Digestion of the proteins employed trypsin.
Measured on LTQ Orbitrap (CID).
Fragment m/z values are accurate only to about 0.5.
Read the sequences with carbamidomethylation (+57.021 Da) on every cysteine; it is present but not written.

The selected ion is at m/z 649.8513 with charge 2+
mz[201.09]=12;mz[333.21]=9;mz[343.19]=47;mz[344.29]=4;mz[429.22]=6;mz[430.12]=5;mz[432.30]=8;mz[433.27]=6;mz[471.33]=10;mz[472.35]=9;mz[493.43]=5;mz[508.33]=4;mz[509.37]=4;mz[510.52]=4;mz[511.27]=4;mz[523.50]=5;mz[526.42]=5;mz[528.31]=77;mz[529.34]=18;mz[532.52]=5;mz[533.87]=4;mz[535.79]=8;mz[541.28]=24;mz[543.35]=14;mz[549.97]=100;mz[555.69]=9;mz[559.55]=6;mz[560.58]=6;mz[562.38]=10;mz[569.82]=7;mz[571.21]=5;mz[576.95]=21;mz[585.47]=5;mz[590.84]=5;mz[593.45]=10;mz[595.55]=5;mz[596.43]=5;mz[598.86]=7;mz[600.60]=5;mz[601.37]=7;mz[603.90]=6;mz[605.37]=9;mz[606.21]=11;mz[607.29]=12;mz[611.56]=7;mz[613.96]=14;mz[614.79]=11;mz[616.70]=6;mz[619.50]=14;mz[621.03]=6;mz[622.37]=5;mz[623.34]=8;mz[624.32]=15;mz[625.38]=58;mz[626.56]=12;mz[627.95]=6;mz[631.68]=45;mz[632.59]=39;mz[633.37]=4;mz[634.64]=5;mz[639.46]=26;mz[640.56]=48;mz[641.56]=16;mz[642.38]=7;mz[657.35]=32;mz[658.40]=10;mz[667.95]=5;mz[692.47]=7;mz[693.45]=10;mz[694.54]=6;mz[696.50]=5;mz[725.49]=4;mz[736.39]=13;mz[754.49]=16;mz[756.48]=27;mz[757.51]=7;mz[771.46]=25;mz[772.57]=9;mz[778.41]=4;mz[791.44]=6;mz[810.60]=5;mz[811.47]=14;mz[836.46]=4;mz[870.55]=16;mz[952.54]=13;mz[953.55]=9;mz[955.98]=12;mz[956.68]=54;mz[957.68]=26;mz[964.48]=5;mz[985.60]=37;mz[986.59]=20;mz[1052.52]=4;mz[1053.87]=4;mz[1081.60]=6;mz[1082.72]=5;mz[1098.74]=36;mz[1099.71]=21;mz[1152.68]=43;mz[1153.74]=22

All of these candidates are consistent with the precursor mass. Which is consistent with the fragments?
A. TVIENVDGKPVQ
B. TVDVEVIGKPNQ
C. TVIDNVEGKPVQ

Candidate C: TVIDNVEGKPVQ.

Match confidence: 0.99
Identified fragments:
y3	343.19
y4	471.33
y5	528.31
y6	657.35
y7	756.48
y8	870.55
y9	985.60
y10	1098.74
y10++	549.97
b2	201.09
b4	429.22
b5	543.35
b7	771.46
b9	956.68
b11	1152.68
y6-H2O	639.46
y10-NH3	1081.60
b5-NH3	526.42
b6-H2O	624.32
b6-NH3	625.38
b7-NH3	754.49
b8-H2O	810.60
b8-NH3	811.47
precursor-H2O++	640.56
y5 M+1	529.34
b6-NH3 M+1	626.56
y6 M+1	658.40
y7 M+1	757.51
b7 M+1	772.57
b9 M+1	957.68
y9 M+1	986.59
y10 M+1	1099.71
b11 M+1	1153.74